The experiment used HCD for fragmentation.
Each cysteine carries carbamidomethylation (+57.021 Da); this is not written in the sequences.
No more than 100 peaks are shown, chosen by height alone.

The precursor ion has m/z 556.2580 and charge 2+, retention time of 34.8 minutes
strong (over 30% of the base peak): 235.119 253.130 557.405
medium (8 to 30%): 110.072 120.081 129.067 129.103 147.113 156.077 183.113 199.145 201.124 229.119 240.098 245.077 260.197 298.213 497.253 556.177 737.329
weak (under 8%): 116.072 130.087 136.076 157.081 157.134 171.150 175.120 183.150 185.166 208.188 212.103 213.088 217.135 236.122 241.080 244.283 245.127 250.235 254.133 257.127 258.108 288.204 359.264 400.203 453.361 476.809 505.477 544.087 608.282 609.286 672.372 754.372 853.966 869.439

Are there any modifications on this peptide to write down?
Negative.

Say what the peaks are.
156.08 is y1 | 253.13 is y2 | 400.20 is y3 | 497.25 is y4 | 229.12 is b2 | 235.12 is y2-18 | 608.28 is y5-18 | 737.33 is y6-17 | 201.12 is a2 | 217.14 is internal PF-28 | 240.10 is internal EQ-18 | 245.08 is internal DE | 245.13 is internal PF | 258.11 is internal EQ | 110.07 is H immonium | 120.08 is F immonium | 157.08 is y1 M+1 | 236.12 is y2-18 M+1 | 254.13 is y2 M+1 | 609.29 is y5-18 M+1

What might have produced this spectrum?
LDEQEPFPH (almost certain, 99%)